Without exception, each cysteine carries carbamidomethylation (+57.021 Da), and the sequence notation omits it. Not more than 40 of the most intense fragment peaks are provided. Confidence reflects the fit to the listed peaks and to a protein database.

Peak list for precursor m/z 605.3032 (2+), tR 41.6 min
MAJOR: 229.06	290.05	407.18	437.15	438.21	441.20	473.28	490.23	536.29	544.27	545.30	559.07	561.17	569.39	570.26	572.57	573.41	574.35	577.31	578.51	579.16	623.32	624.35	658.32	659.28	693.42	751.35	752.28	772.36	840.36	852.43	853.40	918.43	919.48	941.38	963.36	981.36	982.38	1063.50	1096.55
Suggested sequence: LDETQSEFIK (high, 99%)
Molecular formula: C53H84N12O20; Calculated monoisotopic mass: 1208.5925 Da; Mass error: -0.5 ppm; Explained intensity: 40%; Cleavages seen: 8 of 9; From protein: Flagellar attachment zone protein 1 conserved domain-containing protein (TCDM_00046, V5BXV4); Measured neutral mass: 1208.592 Da; Residues whose order the peaks leave open: F8-I9
Identified fragments: y3 (407.18); y4 (536.29); y5 (623.32); y6 (751.35); y7 (852.43); y8 (981.36); y9 (1096.55); b2 (229.06); b9 (1063.50); y8-H2O (963.36); b4-H2O (441.20); y5 isotope (624.35); y6 isotope (752.28); y8 isotope (982.38)

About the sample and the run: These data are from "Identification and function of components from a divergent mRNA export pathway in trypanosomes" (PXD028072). Taxonomy: Trypanosoma cruzi Dm28c. Sample details: strain: Dm28c; genotype: wild type. Cleavage enzyme: trypsin. Data acquired on LTQ Orbitrap XL ETD. Low-resolution MS/MS; allow 0.5 m/z on fragment masses.